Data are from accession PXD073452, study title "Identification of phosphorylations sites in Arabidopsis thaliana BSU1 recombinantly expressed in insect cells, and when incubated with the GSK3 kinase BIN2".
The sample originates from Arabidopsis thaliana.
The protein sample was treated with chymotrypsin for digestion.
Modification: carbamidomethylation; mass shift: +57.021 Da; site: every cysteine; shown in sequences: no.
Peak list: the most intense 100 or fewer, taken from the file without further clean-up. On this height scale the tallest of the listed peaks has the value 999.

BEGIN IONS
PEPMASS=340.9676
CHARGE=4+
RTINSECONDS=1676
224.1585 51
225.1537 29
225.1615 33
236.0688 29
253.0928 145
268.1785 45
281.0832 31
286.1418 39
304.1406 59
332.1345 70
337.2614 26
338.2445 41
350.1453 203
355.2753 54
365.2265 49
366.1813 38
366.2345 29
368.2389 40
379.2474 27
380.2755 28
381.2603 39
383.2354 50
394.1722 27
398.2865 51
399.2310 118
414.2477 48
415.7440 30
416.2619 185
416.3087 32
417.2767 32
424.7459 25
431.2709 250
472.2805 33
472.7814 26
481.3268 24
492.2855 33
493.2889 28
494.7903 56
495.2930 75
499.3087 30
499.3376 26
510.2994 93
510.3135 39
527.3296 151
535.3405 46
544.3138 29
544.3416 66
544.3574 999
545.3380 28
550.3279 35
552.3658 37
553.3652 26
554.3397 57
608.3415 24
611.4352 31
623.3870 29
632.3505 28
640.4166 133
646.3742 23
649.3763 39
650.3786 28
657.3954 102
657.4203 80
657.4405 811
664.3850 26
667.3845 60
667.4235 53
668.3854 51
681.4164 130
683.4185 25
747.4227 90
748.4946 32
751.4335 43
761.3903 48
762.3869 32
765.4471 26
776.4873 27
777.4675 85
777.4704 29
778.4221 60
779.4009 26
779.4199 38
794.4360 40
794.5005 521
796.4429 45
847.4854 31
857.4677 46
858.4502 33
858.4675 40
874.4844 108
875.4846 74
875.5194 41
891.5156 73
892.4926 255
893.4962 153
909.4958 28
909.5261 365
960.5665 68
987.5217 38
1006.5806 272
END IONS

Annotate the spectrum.
- 253.0928: internal-DH
- 337.2614: b3-H2O
- 338.2445: b3-NH3
- 350.1453: internal-PDH
- 379.2474: internal-HIK
- 398.2865: internal-IKR
- 399.2310: y3-NH3
- 416.2619: y3
- 494.7903: y8-H2O++
- 527.3296: y4-NH3
- 544.3574: y4
- 550.3279: b5-NH3
- 640.4166: y5-NH3
- 657.4405: y5
- 747.4227: internal-PDHIKR
- 777.4704: y6-NH3
- 794.5005: y6
- 891.5156: y7-H2O
- 892.4926: y7-NH3
- 893.4962: y7-NH3 M+1
- 909.5261: y7
- 1006.5806: y8

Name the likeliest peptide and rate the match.
KLIPDHIKRQL
Match probability: 99%
Could also be: n/a

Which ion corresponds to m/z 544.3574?
m/z 544.3574 is assigned as y4, that is, the last 4 residues (KRQL), charge 1+.

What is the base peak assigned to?
The ion at m/z 544.3574 is y4, corresponding to the last 4 residues (KRQL), charge 1+.

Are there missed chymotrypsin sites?
1: after L2.